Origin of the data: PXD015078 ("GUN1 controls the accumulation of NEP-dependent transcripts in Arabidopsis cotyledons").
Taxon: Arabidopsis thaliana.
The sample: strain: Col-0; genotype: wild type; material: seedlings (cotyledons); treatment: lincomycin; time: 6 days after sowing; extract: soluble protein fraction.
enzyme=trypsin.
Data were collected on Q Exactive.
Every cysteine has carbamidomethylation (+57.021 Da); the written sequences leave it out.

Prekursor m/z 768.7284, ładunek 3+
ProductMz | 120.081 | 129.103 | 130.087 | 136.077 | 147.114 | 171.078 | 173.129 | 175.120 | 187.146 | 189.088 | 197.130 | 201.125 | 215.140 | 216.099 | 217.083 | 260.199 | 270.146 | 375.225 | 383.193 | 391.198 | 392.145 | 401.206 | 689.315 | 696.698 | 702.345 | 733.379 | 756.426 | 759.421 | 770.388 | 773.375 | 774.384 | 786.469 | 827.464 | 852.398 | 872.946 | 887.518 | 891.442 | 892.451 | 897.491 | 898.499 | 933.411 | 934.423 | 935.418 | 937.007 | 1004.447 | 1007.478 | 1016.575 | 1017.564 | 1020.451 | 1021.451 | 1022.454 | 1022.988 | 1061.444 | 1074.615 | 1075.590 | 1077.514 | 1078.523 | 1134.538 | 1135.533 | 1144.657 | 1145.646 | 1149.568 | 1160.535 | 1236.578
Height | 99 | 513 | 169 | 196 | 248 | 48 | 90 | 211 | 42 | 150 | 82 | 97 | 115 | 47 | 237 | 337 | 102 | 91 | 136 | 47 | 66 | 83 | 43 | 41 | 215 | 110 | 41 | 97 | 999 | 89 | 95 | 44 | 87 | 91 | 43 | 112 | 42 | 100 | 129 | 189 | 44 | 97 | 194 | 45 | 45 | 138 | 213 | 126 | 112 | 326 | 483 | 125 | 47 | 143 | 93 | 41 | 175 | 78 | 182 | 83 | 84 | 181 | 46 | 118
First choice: SESQKEEENVKETANLLDIK
Reliability: 99%
Not ruled out: -
Calculated mass: 2303.1492 Da | Mass error: +6.1 ppm | Neutral mass: 2303.163 Da | Residues whose order the peaks leave open: S1-E2, S3-Q4, E7-N9, A14-N15
Fragment annotation: y1 147.114 | y2 260.199 | y3 375.225 | y7 786.469 | y8 887.518 | y9 1016.575 | y10 1144.657 | y15^2 872.946 | y16^2 937.007 | y18^3 696.698 | b2 217.083 | b6 689.315 | b9 1061.444 | b10 1160.535 | b15^2 852.398 | b18^2 1022.988 | y1-H2O 129.103 | y1-NH3 130.087 | a2 189.088